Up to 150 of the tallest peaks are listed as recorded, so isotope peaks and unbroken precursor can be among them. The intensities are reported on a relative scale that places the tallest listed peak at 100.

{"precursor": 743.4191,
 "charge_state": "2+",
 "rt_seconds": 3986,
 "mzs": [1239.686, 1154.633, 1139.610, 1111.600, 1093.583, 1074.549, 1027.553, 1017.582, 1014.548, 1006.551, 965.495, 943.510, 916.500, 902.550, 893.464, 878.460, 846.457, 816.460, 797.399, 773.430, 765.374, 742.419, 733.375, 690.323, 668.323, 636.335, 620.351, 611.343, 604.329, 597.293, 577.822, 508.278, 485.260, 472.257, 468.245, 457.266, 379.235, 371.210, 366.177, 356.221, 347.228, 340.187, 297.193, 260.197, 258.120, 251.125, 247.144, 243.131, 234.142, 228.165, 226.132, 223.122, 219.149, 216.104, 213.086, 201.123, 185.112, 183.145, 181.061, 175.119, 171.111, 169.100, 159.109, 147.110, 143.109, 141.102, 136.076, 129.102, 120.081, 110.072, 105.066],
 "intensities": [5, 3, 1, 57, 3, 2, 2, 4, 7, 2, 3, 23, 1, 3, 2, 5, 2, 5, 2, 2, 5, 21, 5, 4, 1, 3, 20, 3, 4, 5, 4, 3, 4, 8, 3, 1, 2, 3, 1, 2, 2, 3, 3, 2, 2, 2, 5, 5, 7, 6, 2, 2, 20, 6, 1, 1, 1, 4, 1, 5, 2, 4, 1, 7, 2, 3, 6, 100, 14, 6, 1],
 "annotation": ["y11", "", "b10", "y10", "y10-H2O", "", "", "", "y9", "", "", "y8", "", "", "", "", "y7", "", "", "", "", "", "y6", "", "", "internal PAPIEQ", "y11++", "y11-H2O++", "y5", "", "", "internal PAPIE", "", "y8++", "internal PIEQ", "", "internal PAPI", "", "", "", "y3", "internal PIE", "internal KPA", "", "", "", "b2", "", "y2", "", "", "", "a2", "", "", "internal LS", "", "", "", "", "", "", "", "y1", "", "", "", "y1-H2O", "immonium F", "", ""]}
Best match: FVKPAPIEQELSK
Conf.: confident
Modified residues: none | Chemical formula: C69H112N16O20 | Calculated mass: 1484.8239 Da | Mass error: -0.2 ppm | Bonds covered: 10 of 12 | Observed mass: 1484.824 Da | Order taken from the database: F1-V2, Q9-E10

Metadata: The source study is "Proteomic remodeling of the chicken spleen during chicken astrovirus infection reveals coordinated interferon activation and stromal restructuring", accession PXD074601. Organism(s): Gallus gallus. The sample: strain: specific-pathogen-free White Leghorn; material: spleen; time: 4 days post-infection. The peptides come from proteins digested with trypsin. The experiment used Q Exactive as its mass spectrometer.